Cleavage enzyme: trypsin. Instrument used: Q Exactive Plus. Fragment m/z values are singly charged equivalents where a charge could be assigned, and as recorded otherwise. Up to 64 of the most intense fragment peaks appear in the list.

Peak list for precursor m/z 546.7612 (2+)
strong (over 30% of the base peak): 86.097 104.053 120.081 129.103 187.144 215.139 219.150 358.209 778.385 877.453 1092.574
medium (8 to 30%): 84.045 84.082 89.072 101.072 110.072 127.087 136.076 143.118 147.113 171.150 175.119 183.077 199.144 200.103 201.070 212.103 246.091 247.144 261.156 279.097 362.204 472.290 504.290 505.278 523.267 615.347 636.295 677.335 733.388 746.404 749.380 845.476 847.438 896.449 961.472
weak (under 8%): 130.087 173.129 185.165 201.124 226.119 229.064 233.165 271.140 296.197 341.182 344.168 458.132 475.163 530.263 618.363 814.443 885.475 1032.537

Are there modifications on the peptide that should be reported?
No, there is none to report.

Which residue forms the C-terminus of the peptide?
Lysine, symbol K.

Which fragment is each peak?
147.113 -> y1 | 261.156 -> y2 | 358.209 -> y3 | 505.278 -> y4 | 618.363 -> y5 | 733.388 -> y6 | 847.438 -> y7 | 961.472 -> y8 | 246.091 -> b2 | 475.163 -> b4 | 129.103 -> y1-H2O | 130.087 -> y1-NH3 | 341.182 -> y3-NH3 | 229.064 -> b2-NH3 | 458.132 -> b4-NH3 | 84.082 -> imm(K-NH3) | 86.097 -> imm(L/I) | 104.053 -> imm(M) | 120.081 -> imm(F)

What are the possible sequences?
- MNNDIFPNK - 99%

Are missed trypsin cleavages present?
Zero.

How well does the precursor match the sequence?
The m/z should be 546.7608 in theory, so the error is +0.8 ppm.